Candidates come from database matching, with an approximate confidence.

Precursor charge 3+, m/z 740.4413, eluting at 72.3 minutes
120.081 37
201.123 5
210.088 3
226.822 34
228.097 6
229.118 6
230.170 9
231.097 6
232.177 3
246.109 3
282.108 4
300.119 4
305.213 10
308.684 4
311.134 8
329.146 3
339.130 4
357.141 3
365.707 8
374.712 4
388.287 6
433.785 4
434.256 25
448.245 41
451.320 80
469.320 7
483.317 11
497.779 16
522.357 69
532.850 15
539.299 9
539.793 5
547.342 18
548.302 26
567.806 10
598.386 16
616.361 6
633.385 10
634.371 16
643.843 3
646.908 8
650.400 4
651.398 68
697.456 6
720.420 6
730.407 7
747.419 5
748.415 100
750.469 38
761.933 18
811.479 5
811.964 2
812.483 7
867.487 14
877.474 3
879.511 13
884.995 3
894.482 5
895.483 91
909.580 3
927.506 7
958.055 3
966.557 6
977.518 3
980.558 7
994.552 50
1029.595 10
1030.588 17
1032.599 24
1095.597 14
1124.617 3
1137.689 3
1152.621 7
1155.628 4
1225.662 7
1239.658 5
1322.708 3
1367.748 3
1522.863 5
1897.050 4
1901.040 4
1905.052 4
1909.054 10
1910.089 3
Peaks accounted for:
451.320  y(1)
120.081  immonium F
434.256  b(1)
761.933  b(8)²⁺
598.386  y(2)
532.850  b(4)²⁺
483.317  b(3)²⁺
305.213  intact tag
646.908  b(6)²⁺
812.483  y(4)
927.506  y(5)
697.456  y(3)
1522.863  b(8)
433.785  b(2)²⁺
1155.628  y(7)
884.995  b(10)²⁺
Possible identities: {"(tmtpro)-EK(tmtpro)VVLDDDVFK(tmtpro)": 0.99}
Mods: a TMTpro tag on the N-terminus, a TMTpro tag on K2 and a TMTpro tag on K11
Chemical formula: C83[13C]21H170N16[15N]6O29
Calculated monoisotopic mass: 2218.3031 Da
Bonds covered: 9 of 10
Precursor neutral mass: 2218.302 Da
Apparently also in the isolation window: (tmtpro)-ELSNFVTGSTEVEAK(tmtpro), charge 3, m/z 740.41; its peaks: y(2) 522.357, b(2) 547.342, b(3) 634.371, y(3) 651.398, b(4) 748.415, y(4) 750.469, y(5) 879.511, b(5) 895.483, y(6) 980.558, b(6) 994.552, b(7) 1095.597, y(8) 1124.617, b(8) 1152.621, y(9) 1225.662, b(9) 1239.658

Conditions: Digestion: trypsin. MS used: Orbitrap Fusion Lumos.